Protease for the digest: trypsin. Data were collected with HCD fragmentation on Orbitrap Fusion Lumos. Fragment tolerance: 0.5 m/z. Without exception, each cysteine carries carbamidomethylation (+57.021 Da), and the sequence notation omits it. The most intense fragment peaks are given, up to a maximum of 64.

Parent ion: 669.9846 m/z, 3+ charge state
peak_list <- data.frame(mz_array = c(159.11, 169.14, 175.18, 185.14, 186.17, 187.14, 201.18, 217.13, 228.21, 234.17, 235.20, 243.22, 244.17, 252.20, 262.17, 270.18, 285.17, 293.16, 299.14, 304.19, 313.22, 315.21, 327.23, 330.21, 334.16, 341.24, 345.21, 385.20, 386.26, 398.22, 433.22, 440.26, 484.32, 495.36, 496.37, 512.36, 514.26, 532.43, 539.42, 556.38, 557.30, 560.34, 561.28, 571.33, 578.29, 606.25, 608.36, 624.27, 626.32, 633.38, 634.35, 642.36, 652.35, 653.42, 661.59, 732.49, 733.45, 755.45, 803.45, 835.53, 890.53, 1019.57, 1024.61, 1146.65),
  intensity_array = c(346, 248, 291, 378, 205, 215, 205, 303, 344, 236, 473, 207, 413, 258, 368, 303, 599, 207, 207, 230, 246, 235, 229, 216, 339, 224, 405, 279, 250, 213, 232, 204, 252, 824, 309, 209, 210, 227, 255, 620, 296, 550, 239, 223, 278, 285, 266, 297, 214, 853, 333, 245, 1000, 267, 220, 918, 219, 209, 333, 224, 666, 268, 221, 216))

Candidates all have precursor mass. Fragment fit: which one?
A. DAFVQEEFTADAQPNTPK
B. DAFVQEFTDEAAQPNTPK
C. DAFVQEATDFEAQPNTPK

C (DAFVQEATDFEAQPNTPK).

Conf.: 0.99
Labelled peaks:
a2	159.11
b2-H2O	169.14
b2	187.14
y2	244.17
y3-H2O	327.23
b3	334.16
y3	345.21
b4	433.22
y5	556.38
y5 13C	557.30
y11++	624.27
y7	755.45
y10	1146.65